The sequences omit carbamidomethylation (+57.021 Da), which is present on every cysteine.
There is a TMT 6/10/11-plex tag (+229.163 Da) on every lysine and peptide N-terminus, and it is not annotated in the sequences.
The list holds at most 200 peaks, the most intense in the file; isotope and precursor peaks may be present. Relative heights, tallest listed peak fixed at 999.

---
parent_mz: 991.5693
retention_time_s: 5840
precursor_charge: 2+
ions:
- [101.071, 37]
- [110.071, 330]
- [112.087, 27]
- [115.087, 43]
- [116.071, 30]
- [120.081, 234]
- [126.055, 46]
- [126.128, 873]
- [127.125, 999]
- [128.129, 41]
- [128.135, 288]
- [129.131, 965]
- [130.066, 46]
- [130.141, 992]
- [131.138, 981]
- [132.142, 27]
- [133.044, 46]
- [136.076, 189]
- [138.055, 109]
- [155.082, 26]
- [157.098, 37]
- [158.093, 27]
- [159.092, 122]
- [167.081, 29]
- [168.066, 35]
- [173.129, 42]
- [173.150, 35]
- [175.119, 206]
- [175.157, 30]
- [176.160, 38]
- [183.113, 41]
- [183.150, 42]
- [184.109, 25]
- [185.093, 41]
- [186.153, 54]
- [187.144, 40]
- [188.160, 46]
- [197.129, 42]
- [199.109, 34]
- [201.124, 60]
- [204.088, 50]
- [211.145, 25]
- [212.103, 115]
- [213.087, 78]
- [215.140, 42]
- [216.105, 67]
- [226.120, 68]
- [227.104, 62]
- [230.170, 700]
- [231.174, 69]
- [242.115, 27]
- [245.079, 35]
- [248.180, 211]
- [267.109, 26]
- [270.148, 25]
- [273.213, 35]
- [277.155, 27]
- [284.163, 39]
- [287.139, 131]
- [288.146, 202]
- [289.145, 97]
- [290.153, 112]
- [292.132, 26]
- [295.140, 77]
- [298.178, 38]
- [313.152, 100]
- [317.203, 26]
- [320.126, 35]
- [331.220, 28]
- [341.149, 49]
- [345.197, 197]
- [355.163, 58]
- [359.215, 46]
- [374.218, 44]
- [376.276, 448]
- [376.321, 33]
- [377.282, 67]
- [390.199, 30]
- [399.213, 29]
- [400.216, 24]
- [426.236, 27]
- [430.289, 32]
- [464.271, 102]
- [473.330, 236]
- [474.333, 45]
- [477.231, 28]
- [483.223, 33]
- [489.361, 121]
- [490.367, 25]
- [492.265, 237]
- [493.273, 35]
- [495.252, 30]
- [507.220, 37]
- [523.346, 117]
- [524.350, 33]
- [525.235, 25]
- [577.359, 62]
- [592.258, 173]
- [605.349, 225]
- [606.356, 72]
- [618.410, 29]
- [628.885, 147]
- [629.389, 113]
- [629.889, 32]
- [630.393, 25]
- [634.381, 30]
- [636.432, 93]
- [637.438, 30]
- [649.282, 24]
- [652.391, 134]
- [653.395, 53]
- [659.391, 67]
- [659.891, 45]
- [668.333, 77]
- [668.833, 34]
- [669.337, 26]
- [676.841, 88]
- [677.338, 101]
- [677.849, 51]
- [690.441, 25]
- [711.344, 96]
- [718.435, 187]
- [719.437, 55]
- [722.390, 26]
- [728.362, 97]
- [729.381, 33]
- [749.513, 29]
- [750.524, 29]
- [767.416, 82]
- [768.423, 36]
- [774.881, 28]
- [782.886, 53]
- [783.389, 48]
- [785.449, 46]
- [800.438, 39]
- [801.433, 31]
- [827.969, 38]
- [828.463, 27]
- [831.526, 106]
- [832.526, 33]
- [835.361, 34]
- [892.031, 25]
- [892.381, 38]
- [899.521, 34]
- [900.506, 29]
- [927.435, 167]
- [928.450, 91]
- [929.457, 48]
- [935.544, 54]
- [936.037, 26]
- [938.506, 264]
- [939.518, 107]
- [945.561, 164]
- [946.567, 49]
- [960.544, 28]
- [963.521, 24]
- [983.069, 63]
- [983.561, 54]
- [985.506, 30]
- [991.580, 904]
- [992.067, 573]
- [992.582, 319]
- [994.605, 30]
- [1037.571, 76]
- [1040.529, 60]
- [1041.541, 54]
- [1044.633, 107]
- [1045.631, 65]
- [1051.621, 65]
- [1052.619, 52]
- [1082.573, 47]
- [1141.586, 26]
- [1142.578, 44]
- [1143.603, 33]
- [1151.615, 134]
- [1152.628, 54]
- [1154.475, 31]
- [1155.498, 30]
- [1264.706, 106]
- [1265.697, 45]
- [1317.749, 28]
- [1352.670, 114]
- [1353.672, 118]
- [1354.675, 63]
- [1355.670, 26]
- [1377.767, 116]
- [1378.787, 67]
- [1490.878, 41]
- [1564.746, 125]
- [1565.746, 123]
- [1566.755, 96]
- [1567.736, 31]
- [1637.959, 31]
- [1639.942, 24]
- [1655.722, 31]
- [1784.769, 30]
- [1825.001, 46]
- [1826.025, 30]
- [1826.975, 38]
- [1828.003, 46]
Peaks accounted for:
  175.119 y1 +R
  374.218 y3 +QA
  728.362 y6 +PQE
  938.506 y8 +PI
  1037.571 y9 +V
  1151.615 y10 +N
  1264.706 y11 +L
  1377.767 y12 +L
  1490.878 y13 +I
  1637.959 y14 +F
  345.197 b1 +D
  492.265 b2 +F
  605.349 b3 +I
  718.435 b4 +L
  831.526 b5 +L
  945.561 b6 +N
  1044.633 b7 +V
  158.093 y1-17
  711.344 y6-17
  317.203 a1
  464.271 a2
  577.359 a3
  690.441 a4
  983.069 precursor-17^2+
  355.163 internal-PQE
  483.223 internal-PQEQ
  101.071 immonium Q
  112.087 immonium R-17
  120.081 immonium F
  230.170 cleaved tag
  126.128 tag reporter
  127.125 tag reporter
  128.129 tag reporter
  128.135 tag reporter
  129.131 tag reporter
  130.141 tag reporter
  131.138 tag reporter
  132.142 tag reporter isotope
  231.174 cleaved tag isotope
  493.273 b2 isotope
  606.356 b3 isotope
  719.437 b4 isotope
  832.526 b5 isotope
  939.518 y8 isotope
  946.567 b6 isotope
  1045.631 b7 isotope
  1152.628 y10 isotope
Assignment: DFILLNVPIPQEQAR (confident)
Modifications: only the fixed ones
Theoretical neutral mass: 1981.1200 Da
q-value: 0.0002
From protein: Complement component 4A (C4A, A0AAA9S3H4)
Position in protein: 81-95
Precursor neutral mass: 1981.124 Da
Residues the ladder does not order: P8-I9, P10-E12, Q13-A14

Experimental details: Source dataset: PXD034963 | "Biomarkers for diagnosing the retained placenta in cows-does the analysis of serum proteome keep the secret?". The sample was obtained from Bos taurus. Protease used: trypsin. Data acquired on Q Exactive.